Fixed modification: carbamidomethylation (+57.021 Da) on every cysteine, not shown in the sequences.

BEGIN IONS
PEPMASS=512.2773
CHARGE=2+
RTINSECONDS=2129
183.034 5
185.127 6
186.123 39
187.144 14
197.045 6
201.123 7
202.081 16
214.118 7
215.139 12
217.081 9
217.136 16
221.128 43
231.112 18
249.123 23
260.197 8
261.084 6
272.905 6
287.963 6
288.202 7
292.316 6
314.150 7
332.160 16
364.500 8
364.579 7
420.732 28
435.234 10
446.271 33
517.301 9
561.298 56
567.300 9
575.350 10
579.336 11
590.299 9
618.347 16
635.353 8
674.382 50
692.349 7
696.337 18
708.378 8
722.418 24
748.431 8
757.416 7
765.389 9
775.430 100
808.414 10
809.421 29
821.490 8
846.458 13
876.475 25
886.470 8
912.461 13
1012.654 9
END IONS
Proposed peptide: FTTLDTLGR, 99%
Modified residues: none | Error: +0.4 ppm | Explained intensity: 48% | Backbone bonds with an ion: 5 of 8 | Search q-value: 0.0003 | Protein: Mitochondrial exoribonuclease II-like protein (CTHT_0059740, G0SEU5) | Position in protein: 1038-1046 | Species: Chaetomium thermophilum | Measured neutral mass: 1022.540 Da
Peak labels:
- 187.14: internal TL-28
- 215.14: internal TL
- 217.08: internal DT
- 221.13: a2
- 231.11: b2-18
- 249.12: b2
- 332.16: b3-18
- 446.27: y4
- 561.30: y5
- 674.38: y6
- 757.42: y7-18
- 775.43: y7
- 876.48: y8

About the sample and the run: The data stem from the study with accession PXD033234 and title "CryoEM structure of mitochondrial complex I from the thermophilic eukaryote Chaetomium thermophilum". The biological material was derived from Thermochaetoides thermophila. Recorded for this sample: material: purified mitochondrial complex I. Peptides were produced with trypsin as the protease. MS/MS on Orbitrap Fusion Lumos, fragmentation by HCD.